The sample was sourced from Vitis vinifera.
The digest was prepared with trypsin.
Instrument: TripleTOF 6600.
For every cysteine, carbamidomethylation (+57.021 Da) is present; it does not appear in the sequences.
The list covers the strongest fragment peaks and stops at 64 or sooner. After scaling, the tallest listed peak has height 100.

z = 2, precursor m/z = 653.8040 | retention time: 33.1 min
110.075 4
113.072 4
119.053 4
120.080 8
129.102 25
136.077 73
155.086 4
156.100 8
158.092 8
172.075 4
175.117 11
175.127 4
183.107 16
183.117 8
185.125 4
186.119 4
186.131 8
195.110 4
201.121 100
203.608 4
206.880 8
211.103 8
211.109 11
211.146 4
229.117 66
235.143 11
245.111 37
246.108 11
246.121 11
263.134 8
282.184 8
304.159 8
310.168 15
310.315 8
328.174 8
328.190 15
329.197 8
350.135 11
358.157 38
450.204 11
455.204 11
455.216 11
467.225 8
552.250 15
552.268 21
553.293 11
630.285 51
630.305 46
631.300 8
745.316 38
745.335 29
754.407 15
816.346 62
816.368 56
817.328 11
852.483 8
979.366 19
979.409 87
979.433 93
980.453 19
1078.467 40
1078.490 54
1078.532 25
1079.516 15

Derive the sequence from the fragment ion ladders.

The precursor at m/z 653.8040, charge 2+, has a neutral mass of 1305.593 Da.

y ladder from the C-terminus, baseline water + proton = 19.018:
y1 175.117: +156.099 = R
y2 304.159: +129.042 = E
y3 467.225: +163.066 = Y
y4 630.285: +163.060 = Y
y5 745.316: +115.031 = D
y6 816.346: +71.030 = A
y7 979.409: +163.063 = Y
y8 1078.490: +99.081 = V
From: last y ion; to: whole peptide (MH+); difference: 228.11 = possibly D + L/I, or E + V, or M + P

With a proton (1.007) as the starting point, the b ladder from the N-terminus reads:
b2 229.117: +228.110 = possibly D + L/I, or E + V, or M + P
b3 328.190: +99.073 = V

These steps get as far as [gap 228.110]VYADYYER, leaving the gaps open.

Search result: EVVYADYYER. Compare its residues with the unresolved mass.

EV weighs 228.111, for the gap of 228.110.
Calculated mass 1305.588 Da; observed 1305.593 Da.

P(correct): 99%
Peaks accounted for:
136.077  Y immonium
158.092  y1-NH3
175.117  y1
201.121  a2
211.109  b2-H2O
229.117  b2
235.143  int VY-CO
263.134  int VY
304.159  y2
328.190  b3
329.197  b3 M+1
350.135  int YAD
467.225  y3
630.285  y4
745.316  y5
816.346  y6
979.409  y7
1078.490  y8